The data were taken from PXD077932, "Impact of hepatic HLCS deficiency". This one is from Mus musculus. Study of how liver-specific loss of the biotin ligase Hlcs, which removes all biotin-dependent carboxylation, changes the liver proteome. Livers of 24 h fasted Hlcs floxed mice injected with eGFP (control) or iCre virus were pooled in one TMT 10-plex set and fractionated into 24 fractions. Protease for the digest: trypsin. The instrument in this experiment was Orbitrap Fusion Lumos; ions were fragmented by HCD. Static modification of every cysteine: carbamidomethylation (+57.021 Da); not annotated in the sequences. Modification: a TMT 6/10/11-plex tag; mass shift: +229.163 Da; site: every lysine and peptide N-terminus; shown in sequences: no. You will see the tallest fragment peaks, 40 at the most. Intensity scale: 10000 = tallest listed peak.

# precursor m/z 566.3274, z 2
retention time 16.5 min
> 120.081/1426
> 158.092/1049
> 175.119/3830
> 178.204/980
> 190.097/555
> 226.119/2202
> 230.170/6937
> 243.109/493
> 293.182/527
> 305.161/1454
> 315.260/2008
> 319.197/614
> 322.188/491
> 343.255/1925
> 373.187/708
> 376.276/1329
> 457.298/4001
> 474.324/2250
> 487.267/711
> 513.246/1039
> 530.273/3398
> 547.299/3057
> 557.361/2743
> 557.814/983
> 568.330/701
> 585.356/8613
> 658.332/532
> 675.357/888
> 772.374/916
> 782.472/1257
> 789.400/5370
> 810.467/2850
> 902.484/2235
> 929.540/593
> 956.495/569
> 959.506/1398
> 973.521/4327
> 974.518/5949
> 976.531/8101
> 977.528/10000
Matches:
#1 INQPQFR [0.99]
PTMs: only the fixed ones
Mass error: +0.3 ppm
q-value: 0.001
From protein: Elongation factor 1-gamma (Eef1g, Q9D8N0)
Order not fixed by the main ion series: P4-Q5
Annotated peaks: 120.081 (imm(F)), 158.092 (y1-NH3+), 175.119 (y1+), 226.119 (int. QP), 230.170 (whole tag), 243.109 (int. NQ), 305.161 (y2-NH3+), 315.260 (a1+), 322.188 (y2+), 343.255 (b1+), 373.187 (int. PQF), 457.298 (b2+), 530.273 (y4-NH3+), 547.299 (y4+), 557.361 (a3+), 557.814 (parent-NH3++), 568.330 (b3-NH3+), 585.356 (b3+), 658.332 (y5-NH3+), 675.357 (y5+), 772.374 (y6-NH3+), 782.472 (a5+), 789.400 (y6+), 810.467 (b5+)